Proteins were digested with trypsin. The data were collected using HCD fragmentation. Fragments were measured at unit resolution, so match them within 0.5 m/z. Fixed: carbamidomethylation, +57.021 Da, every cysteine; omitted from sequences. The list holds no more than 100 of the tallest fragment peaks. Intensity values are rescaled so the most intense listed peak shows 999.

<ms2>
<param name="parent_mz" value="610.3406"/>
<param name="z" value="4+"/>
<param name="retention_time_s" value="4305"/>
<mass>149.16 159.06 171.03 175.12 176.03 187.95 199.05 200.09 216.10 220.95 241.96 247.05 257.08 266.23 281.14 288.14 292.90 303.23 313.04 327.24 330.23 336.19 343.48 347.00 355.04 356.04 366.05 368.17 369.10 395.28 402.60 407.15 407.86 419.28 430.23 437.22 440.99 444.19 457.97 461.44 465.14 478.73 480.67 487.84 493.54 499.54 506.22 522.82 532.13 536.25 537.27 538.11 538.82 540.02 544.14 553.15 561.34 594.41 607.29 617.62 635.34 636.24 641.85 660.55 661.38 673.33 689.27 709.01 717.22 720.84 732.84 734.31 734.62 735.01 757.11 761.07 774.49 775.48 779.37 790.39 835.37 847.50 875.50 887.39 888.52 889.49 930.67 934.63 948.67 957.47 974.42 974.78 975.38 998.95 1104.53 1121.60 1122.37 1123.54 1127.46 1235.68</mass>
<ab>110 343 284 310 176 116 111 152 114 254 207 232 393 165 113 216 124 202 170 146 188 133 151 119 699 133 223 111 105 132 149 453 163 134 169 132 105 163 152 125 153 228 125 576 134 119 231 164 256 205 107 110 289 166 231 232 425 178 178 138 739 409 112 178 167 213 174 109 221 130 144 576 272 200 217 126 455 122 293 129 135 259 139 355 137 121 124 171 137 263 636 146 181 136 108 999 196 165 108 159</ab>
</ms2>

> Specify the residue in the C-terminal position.
R, that is, arginine.

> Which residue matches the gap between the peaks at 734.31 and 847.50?
The step is 113.19; leucine or isoleucine (L/I) has residue mass 113.08 and matches it.

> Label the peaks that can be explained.
175.12	y1
288.14	y2
532.13	y4
660.55	y5
774.49	y6
887.39	y7
974.42	y8
487.84	y8++
1121.60	y9
561.34	y9++
199.05	b2
465.14	b4
635.34	b6
734.31	b7
847.50	b8
948.67	b9
538.82	b11++
732.84	b14++
636.24	b6 13C
775.48	y6 13C
888.52	y7 13C

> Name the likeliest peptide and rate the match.
VVEHLGVLTGAQLFSLNKDELR (prob. 0.99)

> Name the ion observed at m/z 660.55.
Ion: y5. m/z: 660.55. Corresponds to the last 5 residues (KDELR), charge 1+.

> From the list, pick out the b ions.
b2, b4, b6, b7, b8, b9, b11 and b14.